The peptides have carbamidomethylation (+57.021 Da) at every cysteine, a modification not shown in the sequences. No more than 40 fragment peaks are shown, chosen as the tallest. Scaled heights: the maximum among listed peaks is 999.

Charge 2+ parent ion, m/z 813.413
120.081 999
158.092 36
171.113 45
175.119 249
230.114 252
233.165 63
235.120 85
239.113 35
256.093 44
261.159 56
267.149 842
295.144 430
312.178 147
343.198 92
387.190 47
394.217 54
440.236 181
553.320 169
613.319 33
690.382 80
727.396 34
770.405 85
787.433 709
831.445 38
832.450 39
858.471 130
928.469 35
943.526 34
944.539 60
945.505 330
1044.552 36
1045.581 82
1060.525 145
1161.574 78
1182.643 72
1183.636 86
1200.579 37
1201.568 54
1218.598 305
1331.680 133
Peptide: FFLGTDSAPHLQHR 99%
Share of listed intensity explained: 85% | Bonds covered: 12 of 13 | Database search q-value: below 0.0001 | Precursor neutral mass: 1624.811 Da | Residues whose order the peaks leave open: none
Peak labels: 120.081: imm(F), 267.149: a2, 787.433: y6, 295.144: b2, 945.505: y8, 1218.598: y11, 175.119: y1, 440.236: y3, 553.320: y4, 312.178: y2, 1060.525: y9, 1331.680: y12, 858.471: y7, 235.120: int PH, 770.405: y6-NH3, 690.382: y5, 1161.574: y10, 233.165: int FL-CO, 261.159: int FL, 1201.568: y11-NH3, 387.190: int LGTD, 171.113: int LG, 1200.579: y11-H2O, 158.092: y1-NH3, 928.469: y8-NH3, 613.319: int PHLQH

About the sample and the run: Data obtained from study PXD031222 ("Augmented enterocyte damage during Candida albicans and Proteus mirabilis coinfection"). Organisms in this study: Candida albicans and Proteus mirabilis HI4320. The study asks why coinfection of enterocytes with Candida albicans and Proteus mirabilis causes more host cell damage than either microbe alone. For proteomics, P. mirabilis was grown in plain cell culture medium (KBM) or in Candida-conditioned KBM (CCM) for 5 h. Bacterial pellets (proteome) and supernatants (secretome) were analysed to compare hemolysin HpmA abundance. Recorded for this sample: strain: HI4320; medium: KBM cell culture medium; treatment: none (unconditioned medium); time: 5 h. Peptides were produced with trypsin as the protease. The mass spectrometer was Q Exactive HF.